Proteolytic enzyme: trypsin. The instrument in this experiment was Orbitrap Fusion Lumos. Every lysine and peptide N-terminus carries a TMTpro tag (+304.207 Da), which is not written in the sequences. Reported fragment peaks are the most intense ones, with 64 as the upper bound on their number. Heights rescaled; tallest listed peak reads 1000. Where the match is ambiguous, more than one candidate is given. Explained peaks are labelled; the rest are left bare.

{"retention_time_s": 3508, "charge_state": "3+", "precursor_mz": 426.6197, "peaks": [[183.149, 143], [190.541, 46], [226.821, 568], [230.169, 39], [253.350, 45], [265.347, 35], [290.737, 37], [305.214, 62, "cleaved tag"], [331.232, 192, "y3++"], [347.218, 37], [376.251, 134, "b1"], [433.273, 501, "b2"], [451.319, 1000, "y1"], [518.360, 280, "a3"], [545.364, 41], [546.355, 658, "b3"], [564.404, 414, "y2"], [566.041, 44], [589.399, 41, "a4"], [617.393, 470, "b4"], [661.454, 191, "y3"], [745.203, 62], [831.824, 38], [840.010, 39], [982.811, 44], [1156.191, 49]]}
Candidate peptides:
1. AGIAPIK 98%
PTMs: only the fixed ones; Elemental formula: C47[13C]14H106N10[15N]4O14; Precursor mass error: +0.7 ppm; Intensity explained: 76%; Cleavages seen: 6 of 6; Precursor neutral mass: 1276.837 Da; Stretches of unproven order: none